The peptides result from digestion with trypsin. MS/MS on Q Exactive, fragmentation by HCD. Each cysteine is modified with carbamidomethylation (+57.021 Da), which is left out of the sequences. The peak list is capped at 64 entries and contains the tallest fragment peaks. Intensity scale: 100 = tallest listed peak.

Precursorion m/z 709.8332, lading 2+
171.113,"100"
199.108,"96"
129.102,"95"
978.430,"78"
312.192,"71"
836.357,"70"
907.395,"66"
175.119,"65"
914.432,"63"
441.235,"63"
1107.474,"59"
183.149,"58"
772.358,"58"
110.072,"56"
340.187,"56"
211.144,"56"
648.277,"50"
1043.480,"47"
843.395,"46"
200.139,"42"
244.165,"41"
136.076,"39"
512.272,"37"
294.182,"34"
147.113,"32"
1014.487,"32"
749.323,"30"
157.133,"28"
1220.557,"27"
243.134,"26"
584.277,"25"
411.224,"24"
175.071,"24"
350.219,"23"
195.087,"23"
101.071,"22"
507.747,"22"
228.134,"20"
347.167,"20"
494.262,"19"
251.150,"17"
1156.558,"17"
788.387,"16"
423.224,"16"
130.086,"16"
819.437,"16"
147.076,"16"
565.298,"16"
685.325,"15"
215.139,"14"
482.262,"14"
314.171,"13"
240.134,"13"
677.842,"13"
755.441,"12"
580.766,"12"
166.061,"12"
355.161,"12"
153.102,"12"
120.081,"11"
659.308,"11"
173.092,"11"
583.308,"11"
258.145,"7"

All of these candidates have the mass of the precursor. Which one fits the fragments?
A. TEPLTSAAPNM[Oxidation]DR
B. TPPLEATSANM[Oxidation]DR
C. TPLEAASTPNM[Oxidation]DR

Candidate C. For the b and y ions, the match counts are 5 for A, 4 for B and 14 for C.

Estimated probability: 99%
Identified fragments: 171.113 is a2, 199.108 is b2, 978.430 is y9, 312.192 is b3, 836.357 is y7, 907.395 is y8, 175.119 is y1, 914.432 is y9-CH4SO, 441.235 is b4, 1107.474 is y10, 183.149 is internal PL-CO, 772.358 is y7-CH4SO, 340.187 is internal PLE, 211.144 is internal PL, 648.277 is y5, 1043.480 is y10-CH4SO, 843.395 is y8-CH4SO, 512.272 is b5, 294.182 is b3-H2O, 749.323 is y6, 1220.557 is y11, 243.134 is internal LE, 584.277 is y5-CH4SO, 411.224 is internal PLEA, 494.262 is b5-H2O, 1156.558 is y11-CH4SO, 423.224 is b4-H2O, 565.298 is b6-H2O, 685.325 is y6-CH4SO, 215.139 is internal LE-CO, 482.262 is internal PLEAA, 314.171 is internal LEA, 659.308 is y12^2, 583.308 is b6